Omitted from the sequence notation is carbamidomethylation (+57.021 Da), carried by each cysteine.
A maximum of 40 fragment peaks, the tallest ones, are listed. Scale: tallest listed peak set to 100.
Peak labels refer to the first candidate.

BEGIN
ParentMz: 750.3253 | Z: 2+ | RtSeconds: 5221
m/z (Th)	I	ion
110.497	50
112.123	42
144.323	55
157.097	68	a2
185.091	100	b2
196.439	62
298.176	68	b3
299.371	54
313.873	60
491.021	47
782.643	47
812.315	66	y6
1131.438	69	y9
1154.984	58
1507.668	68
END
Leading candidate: SPLAGDFMSMQCR (90%)
Chemical formula: C61H98N18O20S3
Calculated monoisotopic mass: 1498.6367 Da
Precursor error: -0.4 ppm
Matched intensity: 40%
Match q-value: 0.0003
Observed mass: 1498.636 Da

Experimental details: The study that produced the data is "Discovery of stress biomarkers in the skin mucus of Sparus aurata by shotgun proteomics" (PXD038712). Origin (species): Sparus aurata. Recorded for this sample: material: skin mucus; treatment: hypoxia. Digestion was done with trypsin. Spectra were acquired on Q Exactive.